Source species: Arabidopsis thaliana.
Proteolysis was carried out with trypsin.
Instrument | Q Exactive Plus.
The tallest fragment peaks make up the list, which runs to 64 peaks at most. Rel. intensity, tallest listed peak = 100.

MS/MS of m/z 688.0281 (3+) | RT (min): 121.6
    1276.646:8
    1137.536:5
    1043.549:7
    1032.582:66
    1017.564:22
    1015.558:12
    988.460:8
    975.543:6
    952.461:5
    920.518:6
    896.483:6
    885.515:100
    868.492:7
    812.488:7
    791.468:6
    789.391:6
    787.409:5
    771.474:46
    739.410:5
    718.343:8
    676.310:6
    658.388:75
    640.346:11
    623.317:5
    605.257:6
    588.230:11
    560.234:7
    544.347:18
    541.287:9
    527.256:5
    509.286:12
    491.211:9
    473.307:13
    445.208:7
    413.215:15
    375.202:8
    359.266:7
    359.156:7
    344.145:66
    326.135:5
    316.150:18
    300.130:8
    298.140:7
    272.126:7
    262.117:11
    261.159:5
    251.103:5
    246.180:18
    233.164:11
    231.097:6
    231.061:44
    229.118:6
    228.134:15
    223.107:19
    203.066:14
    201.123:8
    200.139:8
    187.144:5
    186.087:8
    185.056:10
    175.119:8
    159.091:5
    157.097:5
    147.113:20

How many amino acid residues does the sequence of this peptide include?
Peptide length = 18 residues.

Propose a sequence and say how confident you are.
KPGM(+15.99)TRDDLFNINANIVK
Confidence: high

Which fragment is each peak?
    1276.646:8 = unassigned
    1137.536:5 = unassigned
    1043.549:7 = unassigned
    1032.582:66 = y9
    1017.564:22 = unassigned
    1015.558:12 = y9-NH3
    988.460:8 = unassigned
    975.543:6 = unassigned
    952.461:5 = unassigned
    920.518:6 = unassigned
    896.483:6 = unassigned
    885.515:100 = y8
    868.492:7 = y8-NH3
    812.488:7 = unassigned
    791.468:6 = unassigned
    789.391:6 = unassigned
    787.409:5 = unassigned
    771.474:46 = y7
    739.410:5 = unassigned
    718.343:8 = unassigned
    676.310:6 = unassigned
    658.388:75 = y6
    640.346:11 = unassigned
    623.317:5 = unassigned
    605.257:6 = unassigned
    588.230:11 = unassigned
    560.234:7 = unassigned
    544.347:18 = y5
    541.287:9 = unassigned
    527.256:5 = unassigned
    509.286:12 = unassigned
    491.211:9 = DDLF internal
    473.307:13 = y4
    445.208:7 = unassigned
    413.215:15 = NINA internal
    375.202:8 = LFN internal
    359.266:7 = y3
    359.156:7 = unassigned
    344.145:66 = DDL internal
    326.135:5 = unassigned
    316.150:18 = unassigned
    300.130:8 = NAN internal
    298.140:7 = unassigned
    272.126:7 = unassigned
    262.117:11 = FN internal
    261.159:5 = LF internal
    251.103:5 = unassigned
    246.180:18 = y2
    233.164:11 = LF-CO internal
    231.097:6 = unassigned
    231.061:44 = DD internal
    229.118:6 = DL internal
    228.134:15 = NI internal
    223.107:19 = unassigned
    203.066:14 = DD-CO internal
    201.123:8 = DL-CO internal
    200.139:8 = NI-CO internal
    187.144:5 = unassigned
    186.087:8 = NA internal
    185.056:10 = unassigned
    175.119:8 = unassigned
    159.091:5 = unassigned
    157.097:5 = unassigned
    147.113:20 = y1

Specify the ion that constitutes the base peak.
The peak at m/z 885.515 belongs to y8, i.e. the last 8 residues (NINANIVK), charge 1+.